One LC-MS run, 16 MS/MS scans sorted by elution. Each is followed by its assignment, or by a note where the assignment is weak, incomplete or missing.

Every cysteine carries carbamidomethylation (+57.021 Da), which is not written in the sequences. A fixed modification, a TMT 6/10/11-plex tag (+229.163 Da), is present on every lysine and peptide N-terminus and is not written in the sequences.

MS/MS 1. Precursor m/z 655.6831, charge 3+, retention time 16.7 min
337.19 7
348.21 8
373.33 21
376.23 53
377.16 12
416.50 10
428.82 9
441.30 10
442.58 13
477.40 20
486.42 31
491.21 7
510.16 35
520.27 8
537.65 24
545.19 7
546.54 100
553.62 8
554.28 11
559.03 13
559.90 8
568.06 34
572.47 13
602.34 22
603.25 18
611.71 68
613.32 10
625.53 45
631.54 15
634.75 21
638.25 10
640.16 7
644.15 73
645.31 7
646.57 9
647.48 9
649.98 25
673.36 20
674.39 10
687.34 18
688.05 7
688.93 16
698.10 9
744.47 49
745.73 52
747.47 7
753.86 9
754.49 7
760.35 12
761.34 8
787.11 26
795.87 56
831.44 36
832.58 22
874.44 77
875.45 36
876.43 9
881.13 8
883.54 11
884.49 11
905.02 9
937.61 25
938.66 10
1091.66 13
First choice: DGSLASNPYSGDLT[Dehydrated]K
ID confidence: 0.75
Could also be: DGSLASNPYSGD[Dehydrated]LTK [0.10]
Peak annotations (top candidate): 546.54 = y8++, 874.44 = b7, 611.71 = b10++, 795.87 = b14++, 376.23 = y1, 744.47 = y5, 831.44 = y6, 875.45 = b7 13C, 568.06 = b9++, 486.42 = b8++, 649.98 = prec-H2O+++, 602.34 = b4, 832.58 = y6 13C, 477.40 = b8-H2O++, 673.36 = b5, 687.34 = y4, 572.47 = y3, 1091.66 = y8, 377.16 = y1 13C, 760.35 = b6, 441.30 = y2-H2O, 674.39 = b5 13C, 753.86 = b13++, 428.82 = b7-H2O++, 337.19 = b5++

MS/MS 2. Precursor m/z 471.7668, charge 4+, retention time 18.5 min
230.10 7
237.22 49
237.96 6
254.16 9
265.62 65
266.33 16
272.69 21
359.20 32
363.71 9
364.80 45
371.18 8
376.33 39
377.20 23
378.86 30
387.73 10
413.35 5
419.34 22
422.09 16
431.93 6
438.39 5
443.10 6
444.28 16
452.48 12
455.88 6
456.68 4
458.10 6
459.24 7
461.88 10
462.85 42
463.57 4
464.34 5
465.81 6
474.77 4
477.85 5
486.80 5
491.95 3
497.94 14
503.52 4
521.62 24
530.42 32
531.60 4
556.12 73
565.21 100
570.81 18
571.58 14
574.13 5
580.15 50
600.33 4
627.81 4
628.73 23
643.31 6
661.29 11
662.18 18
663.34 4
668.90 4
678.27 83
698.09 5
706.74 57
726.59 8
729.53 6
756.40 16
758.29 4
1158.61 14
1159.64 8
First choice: unknown

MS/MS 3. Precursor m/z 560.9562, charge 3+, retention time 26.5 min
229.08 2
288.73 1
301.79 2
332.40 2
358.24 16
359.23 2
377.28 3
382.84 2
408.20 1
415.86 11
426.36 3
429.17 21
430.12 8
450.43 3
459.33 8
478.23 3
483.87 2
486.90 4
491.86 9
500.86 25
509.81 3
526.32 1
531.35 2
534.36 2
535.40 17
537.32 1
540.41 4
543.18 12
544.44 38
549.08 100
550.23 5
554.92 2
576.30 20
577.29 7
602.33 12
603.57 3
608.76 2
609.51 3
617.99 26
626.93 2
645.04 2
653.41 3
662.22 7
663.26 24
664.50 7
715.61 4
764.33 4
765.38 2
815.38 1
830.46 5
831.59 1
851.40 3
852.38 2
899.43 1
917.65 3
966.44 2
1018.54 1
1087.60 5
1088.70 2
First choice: FPQLDSTSFANS[Dehydrated]R
ID confidence: 0.65
Could also be: FPQLDSTS[Dehydrated]FANSR [0.20]
Peak annotations (top candidate): 544.44 = b8-H2O++, 617.99 = b9-H2O++, 500.86 = b7-H2O++, 663.26 = y6, 429.17 = y4, 576.30 = y5, 358.24 = y3, 602.33 = b3, 415.86 = b5++, 430.12 = y4 13C, 459.33 = b6++, 577.29 = y5 13C, 1087.60 = b8-H2O, 830.46 = b5, 540.41 = y10++, 764.33 = y7, 377.28 = b1, 851.40 = y8, 450.43 = b6-H2O++, 509.81 = b7++, 426.36 = y8++, 359.23 = y3 13C, 966.44 = y9, 626.93 = b9++, 531.35 = y10-H2O++, 765.38 = y7 13C, 1088.70 = b8-H2O 13C, 852.38 = y8 13C, 831.59 = b5 13C, 1018.54 = b7

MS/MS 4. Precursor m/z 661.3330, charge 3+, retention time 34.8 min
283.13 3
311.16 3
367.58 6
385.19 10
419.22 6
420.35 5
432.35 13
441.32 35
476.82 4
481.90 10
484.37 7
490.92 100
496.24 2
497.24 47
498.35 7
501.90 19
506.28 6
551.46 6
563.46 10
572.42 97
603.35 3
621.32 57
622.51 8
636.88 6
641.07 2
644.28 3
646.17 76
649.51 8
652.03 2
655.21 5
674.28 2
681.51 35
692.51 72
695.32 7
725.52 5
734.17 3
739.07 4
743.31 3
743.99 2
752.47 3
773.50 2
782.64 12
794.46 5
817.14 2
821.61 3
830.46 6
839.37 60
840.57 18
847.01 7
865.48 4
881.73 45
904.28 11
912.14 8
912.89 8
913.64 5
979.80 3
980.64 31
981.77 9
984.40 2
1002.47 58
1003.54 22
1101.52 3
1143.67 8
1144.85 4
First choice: APVPTGEVYFADSFD[Dehydrated]R
ID confidence: 0.50
Could also be: APVPTGEVYFADS[Dehydrated]FDR [0.35]
Peak annotations (top candidate): 490.92 = b8++, 572.42 = b9++, 646.17 = b10++, 692.51 = y6, 839.37 = y7, 1002.47 = y8, 621.32 = y5, 497.24 = b3, 441.32 = b7++, 681.51 = b11++, 980.64 = b8, 1003.54 = y8 13C, 501.90 = y8++, 782.64 = b13++, 904.28 = b15++, 481.90 = b8-H2O++, 563.46 = b9-H2O++, 981.77 = b8 13C, 1143.67 = b9, 622.51 = y5 13C, 498.35 = b3 13C, 847.01 = b14-H2O++, 551.46 = y9++, 419.22 = y3, 506.28 = y4, 1144.85 = b9 13C, 739.07 = b12++, 752.47 = b6, 644.28 = y11++, 743.31 = y13++, 1101.52 = y9, 311.16 = y5++, 603.35 = y5-H2O

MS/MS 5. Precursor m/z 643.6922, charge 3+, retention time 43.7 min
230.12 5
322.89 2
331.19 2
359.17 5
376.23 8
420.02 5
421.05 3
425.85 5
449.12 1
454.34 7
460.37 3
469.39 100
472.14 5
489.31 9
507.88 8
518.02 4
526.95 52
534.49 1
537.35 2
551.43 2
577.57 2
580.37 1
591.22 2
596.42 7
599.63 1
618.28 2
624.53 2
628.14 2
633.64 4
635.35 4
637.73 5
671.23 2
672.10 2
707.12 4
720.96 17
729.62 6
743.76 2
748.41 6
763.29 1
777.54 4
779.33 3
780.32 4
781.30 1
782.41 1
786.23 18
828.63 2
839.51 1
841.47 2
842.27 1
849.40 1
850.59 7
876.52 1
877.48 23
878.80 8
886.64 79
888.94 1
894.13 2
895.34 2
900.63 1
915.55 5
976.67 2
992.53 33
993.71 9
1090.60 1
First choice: not identified

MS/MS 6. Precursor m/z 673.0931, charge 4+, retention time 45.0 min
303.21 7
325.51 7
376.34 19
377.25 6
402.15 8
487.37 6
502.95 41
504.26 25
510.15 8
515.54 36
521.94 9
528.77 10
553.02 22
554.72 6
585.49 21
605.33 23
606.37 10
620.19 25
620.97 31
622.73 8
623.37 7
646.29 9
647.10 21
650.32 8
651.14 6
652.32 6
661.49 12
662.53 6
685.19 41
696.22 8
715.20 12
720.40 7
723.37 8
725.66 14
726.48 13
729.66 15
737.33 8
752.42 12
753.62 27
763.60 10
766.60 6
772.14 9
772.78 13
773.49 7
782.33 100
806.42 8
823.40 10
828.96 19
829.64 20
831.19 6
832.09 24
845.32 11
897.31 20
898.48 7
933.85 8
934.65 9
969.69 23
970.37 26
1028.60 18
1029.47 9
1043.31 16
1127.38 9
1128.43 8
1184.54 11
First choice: no reliable match

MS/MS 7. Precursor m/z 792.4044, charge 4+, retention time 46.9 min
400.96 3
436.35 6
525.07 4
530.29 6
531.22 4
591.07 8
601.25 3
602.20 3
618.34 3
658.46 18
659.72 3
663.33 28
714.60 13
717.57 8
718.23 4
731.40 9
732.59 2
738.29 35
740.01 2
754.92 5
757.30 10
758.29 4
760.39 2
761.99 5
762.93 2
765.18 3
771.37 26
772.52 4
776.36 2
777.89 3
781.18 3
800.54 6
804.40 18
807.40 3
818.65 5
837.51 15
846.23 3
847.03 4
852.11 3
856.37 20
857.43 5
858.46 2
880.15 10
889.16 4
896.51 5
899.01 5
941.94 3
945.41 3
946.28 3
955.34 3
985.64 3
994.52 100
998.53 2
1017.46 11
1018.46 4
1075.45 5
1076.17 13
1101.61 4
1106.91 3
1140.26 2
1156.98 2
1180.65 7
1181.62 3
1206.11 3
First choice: VSDSISAQYPVVDHEFDAVVVGAGGAGLR plus a sodium ion in place of a proton (+21.982 Da), site not determined
ID confidence: 0.90
Peak annotations: 738.29 = b12++ or b18+++, 663.33 = y20+++, 856.37 = y10, 658.46 = y8, 837.51 = y17-H2O++, 1017.46 = b8, 757.30 = y9, 731.40 = b5, 591.07 = b9++, 1180.65 = b9, 530.29 = y6, 857.43 = y10 13C, 1018.46 = b8 13C, 758.29 = y9 13C, 1181.62 = b9 13C, 618.34 = b4, 601.25 = y7, 732.59 = b5 13C

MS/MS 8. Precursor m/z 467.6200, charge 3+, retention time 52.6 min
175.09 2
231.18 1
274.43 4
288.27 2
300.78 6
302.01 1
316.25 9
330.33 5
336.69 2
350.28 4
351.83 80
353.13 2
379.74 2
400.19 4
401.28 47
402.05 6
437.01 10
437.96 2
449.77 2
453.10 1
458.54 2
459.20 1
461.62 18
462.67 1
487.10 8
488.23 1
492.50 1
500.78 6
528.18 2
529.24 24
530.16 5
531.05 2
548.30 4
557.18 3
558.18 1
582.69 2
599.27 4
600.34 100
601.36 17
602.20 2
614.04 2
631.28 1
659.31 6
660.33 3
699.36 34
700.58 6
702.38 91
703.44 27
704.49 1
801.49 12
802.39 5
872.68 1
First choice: VAEAVAT[Dehydrated]FLIR
ID confidence: 0.90
Elemental formula: C63[13C]4H110N15[15N]O16
Backbone bonds with an ion: 8 of 10
Peak annotations: 600.34 = b4, 702.38 = y6, 351.83 = y6++, 401.28 = y3, 699.36 = b5, 703.44 = y6 13C, 529.24 = b3, 461.62 = prec-H2O+++, 601.36 = b4 13C, 801.49 = y7, 437.01 = y8++, 316.25 = y5++, 500.78 = b8++, 802.39 = y7 13C, 530.16 = b3 13C, 350.28 = b5++, 400.19 = b2, 548.30 = y4, 175.09 = y1, 614.04 = b10++

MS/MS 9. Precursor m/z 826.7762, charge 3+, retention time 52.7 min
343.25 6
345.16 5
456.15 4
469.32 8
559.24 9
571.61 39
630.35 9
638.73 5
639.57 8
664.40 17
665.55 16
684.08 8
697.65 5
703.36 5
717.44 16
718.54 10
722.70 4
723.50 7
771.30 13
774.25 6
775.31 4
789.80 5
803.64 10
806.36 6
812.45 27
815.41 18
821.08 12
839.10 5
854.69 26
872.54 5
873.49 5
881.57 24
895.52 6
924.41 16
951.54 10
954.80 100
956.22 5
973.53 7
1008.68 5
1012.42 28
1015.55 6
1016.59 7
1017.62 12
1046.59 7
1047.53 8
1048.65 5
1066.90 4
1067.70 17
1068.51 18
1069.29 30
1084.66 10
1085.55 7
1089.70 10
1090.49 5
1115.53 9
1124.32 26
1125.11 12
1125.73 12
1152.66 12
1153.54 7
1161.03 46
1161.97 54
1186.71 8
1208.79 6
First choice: no peptide assigned

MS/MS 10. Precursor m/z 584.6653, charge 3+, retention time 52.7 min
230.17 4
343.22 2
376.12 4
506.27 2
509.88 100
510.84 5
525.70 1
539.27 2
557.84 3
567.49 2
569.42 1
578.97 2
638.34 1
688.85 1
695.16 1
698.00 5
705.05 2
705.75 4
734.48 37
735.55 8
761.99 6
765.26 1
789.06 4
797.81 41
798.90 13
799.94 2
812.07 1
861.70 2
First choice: not identified

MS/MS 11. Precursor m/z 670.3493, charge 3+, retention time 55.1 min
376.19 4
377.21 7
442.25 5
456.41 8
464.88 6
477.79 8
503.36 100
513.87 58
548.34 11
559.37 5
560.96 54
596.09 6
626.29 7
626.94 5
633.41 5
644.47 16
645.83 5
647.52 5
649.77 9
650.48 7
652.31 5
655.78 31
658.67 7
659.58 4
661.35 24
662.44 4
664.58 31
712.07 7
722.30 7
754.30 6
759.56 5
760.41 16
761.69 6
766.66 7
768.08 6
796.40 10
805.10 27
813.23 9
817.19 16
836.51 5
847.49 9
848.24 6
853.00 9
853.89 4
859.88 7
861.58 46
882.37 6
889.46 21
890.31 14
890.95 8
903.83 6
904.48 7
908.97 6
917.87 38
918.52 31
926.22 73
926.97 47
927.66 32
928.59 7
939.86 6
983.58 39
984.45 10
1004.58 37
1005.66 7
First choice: no reliable match

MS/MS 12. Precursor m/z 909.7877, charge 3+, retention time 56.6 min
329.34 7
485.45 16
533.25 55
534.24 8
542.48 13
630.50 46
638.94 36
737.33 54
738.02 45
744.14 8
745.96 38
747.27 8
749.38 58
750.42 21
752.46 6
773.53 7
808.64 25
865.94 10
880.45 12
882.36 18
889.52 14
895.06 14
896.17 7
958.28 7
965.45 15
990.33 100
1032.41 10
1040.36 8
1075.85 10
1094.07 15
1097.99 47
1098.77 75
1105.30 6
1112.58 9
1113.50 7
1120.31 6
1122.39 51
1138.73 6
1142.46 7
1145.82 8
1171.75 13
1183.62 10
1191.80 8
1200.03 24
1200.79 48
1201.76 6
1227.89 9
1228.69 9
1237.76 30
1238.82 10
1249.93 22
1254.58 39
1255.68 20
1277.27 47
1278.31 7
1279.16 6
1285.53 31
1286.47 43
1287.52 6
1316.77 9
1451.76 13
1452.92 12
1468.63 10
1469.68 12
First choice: VGVGPLQLEDVDAAFTDTDCVVR with a sodium ion in place of a proton (+21.982 Da) (unlocalised)
ID confidence: 0.90
Peak annotations: 990.33 = b17++, 749.38 = y6, 533.25 = y4, 737.33 = b12++, 1122.39 = y20++, 1277.27 = b22++, 1097.99 = b19++, 630.50 = b10++, 1254.58 = y11, 808.64 = b14++, 1200.03 = y22++, 750.42 = y6 13C, 1255.68 = y11 13C, 882.36 = b15++, 485.45 = b3, 965.45 = y8, 542.48 = b4, 1171.75 = y21++, 880.45 = b7, 1468.63 = y13, 1183.62 = y10, 1112.58 = y9, 1227.89 = b21++, 1040.36 = b18++, 534.24 = y4 13C, 329.34 = b1, 1113.50 = y9 13C, 752.46 = b6

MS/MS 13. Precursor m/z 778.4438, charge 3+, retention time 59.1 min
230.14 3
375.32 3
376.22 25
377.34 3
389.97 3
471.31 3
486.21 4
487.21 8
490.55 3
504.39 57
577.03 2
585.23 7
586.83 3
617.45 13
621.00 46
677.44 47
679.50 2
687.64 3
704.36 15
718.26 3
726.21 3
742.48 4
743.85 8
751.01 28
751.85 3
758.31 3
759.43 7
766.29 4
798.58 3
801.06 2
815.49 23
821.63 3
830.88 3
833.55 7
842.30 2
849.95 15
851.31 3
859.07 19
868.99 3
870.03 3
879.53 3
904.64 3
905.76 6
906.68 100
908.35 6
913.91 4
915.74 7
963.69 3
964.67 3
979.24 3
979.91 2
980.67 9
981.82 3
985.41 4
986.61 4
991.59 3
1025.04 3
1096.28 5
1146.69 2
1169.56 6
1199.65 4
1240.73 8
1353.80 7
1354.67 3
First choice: QISSNPELAAIFESIQK
ID confidence: 0.99
Elemental formula: C99[13C]8H175N23[15N]2O32
Backbone bonds with an ion: 9 of 16
Specificity: one end was not made by the enzyme
Peak annotations: 906.68 = b15-H2O++, 504.39 = y2, 677.44 = b11++, 621.00 = b10++, 751.01 = b12++, 376.22 = y1, 815.49 = b13++ or y5-H2O, 859.07 = b14++, 849.95 = b14-H2O++, 704.36 = y4, 617.45 = y3, 980.67 = y6, 1240.73 = b10, 833.55 = y5, 759.43 = b5, 1353.80 = b11, 377.34 = y1 13C, 471.31 = b2, 981.82 = y6 13C, 1354.67 = b11 13C, 1146.69 = y8-H2O

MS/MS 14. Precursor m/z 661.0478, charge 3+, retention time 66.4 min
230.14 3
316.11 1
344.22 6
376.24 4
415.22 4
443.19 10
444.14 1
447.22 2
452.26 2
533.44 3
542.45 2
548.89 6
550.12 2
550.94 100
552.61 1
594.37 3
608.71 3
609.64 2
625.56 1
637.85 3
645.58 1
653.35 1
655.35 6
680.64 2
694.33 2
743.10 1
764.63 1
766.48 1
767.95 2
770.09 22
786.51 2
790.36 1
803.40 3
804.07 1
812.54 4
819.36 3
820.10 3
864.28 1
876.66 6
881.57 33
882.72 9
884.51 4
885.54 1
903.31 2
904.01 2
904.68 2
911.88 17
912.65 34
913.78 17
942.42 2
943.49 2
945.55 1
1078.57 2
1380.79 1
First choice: NVPLLDWQGIFAK with a sodium ion in place of a proton (+21.982 Da) (unlocalised)
ID confidence: 0.90
Peak annotations: 770.09 = y11++, 443.19 = b2, 344.22 = b1, 655.35 = prec-H2O+++, 415.22 = a2, 376.24 = y1, 637.85 = b9++, 819.36 = y12++, 594.37 = y3, 803.40 = b12++, 452.26 = b6++, 1078.57 = y7, 767.95 = b11++, 444.14 = b2 13C

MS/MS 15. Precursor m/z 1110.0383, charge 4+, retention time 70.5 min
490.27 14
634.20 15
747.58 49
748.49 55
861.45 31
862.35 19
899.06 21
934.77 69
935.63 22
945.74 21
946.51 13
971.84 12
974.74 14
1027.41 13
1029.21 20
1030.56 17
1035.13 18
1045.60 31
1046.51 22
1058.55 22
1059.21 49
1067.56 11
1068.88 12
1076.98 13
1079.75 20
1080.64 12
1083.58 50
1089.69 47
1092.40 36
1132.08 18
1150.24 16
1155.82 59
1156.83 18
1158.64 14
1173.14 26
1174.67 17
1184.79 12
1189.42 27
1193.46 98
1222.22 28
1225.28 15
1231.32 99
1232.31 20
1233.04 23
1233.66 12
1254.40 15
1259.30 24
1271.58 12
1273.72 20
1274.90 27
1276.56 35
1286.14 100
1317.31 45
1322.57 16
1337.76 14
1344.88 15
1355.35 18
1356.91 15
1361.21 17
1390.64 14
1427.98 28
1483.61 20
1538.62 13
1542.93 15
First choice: CMLLPWAPTDMLDLSSCTPEPPAEHYQAILEENK with a sodium ion in place of a proton (+21.982 Da); the site is not settled
ID confidence: 0.40
Peak annotations: 1231.32 = y30+++, 748.49 = y4, 1083.58 = b7-H2O, 747.58 = b4, 1276.56 = y20++, 1045.60 = y7, 861.45 = y5, 1274.90 = b20++, 1189.42 = y18++, 1233.04 = y19++, 1058.55 = y16++, 1046.51 = y7 13C, 945.74 = y14++, 862.35 = y5 13C, 1030.56 = b6, 634.20 = b3, 490.27 = y2, 974.74 = y6, 1390.64 = y22++

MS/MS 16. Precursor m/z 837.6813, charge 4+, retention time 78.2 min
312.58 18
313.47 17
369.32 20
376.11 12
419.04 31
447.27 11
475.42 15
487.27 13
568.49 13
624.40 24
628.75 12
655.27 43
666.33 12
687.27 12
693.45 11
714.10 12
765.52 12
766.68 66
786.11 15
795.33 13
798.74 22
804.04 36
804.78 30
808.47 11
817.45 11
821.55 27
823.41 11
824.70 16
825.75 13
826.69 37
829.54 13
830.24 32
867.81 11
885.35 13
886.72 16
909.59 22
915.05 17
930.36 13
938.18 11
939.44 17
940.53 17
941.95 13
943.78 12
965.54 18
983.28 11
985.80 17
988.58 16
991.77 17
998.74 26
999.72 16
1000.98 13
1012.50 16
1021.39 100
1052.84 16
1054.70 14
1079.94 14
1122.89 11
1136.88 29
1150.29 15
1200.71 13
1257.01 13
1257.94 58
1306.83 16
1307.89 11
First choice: DAAHLVNQDDPNVLEIWNLVFIQYNR with a sodium ion in place of a proton (+21.982 Da); the site is not settled
ID confidence: 0.90
Peak annotations: 655.27 = b10++, 419.04 = b6++, 998.74 = b16++, 624.40 = b4, 369.32 = b5++, 312.58 = b4++, 939.44 = y7, 915.05 = y14++, 487.27 = b3, 941.95 = b15++, 1257.01 = y20++, 693.45 = y5, 823.41 = y6-NH3

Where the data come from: Species: Homo sapiens. Conditions of this sample: material: cell line lysate. Digestion of the proteins employed trypsin. Instrument = Orbitrap Fusion; fragmentation = CID. MS2 resolution: low (0.5 m/z tolerance).